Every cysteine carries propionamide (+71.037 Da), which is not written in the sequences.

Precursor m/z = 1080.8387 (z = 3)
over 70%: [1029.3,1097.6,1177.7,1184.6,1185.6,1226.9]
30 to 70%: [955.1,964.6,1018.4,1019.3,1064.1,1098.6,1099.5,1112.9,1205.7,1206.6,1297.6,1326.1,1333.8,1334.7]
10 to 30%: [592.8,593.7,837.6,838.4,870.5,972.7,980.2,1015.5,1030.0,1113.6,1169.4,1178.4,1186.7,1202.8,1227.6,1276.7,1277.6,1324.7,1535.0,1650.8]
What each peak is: [(837.6, "y7"), (1097.6, "y9 +PY"), (1184.6, "y10 +S"), (592.8, "y10(2+)"), (1297.6, "y11 +L"), (1018.4, "y17(2+)"), (1112.9, "y19(2+) +GM"), (1226.9, "y21(2+) +VE"), (1205.7, "b12"), (972.7, "b18(2+)"), (1029.3, "b19(2+) +L"), (1202.8, "b22(2+) +SPY"), (1324.7, "y23-H2O(2+)"), (870.5, "b9-H2O"), (1333.8, "b13 or y23(2+)"), (1098.6, "y9+i"), (1206.6, "b12+i")]
Top hit: STATTLDVVEGMQFDQGYLSPYFVTDAER 0.90
Calculated monoisotopic mass: 3239.4969 Da; Mass error: -0.8 ppm; Matched intensity: 52%; Bonds covered: 7 of 28; Observed mass: 3239.494 Da; Order not fixed by the main ion series: S1-V8, V9-E10, G11-M12, Q13-Y18, P21-Y22, F23-R29

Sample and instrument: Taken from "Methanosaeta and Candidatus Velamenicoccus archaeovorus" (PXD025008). Conditions of this sample: run type: fraction series; organism: Methanosaeta and Candidatus Velamenicoccus archaeovorus (enrichment culture); material: cells; medium: methanogenic medium with limonene as carbon source; extract: 10 000 S pellet (10kS cells); fraction: gel slice 02. The protein sample was treated with trypsin for digestion. Instrument: LTQ Orbitrap Velos (fragmentation by CID). Low-resolution MS/MS; allow 0.5 m/z on fragment masses.